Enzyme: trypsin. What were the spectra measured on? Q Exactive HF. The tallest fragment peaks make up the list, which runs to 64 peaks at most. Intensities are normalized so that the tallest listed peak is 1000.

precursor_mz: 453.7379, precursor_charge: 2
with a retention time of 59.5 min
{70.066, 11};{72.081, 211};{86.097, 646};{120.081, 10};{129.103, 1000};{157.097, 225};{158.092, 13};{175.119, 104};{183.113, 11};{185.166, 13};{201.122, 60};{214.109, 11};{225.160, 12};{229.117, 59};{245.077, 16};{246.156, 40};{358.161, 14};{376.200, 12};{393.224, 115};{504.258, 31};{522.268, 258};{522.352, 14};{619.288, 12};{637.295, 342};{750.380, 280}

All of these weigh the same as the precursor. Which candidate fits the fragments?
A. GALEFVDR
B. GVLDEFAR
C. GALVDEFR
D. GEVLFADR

GVLDEFAR, listed as B.

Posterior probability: 99%
Assigned peaks:
immonium V: 72.08
immonium L/I: 86.10
immonium F: 120.08
a2+: 129.10
b2+: 157.10
y1-NH3+: 158.09
y1+: 175.12
int LD-CO: 201.12
int LD: 229.12
int DE: 245.08
y2+: 246.16
int LDE: 358.16
y3-NH3+: 376.20
y3+: 393.22
y4-H2O+: 504.26
y4+: 522.27
y5-H2O+: 619.29
y5+: 637.30
y6+: 750.38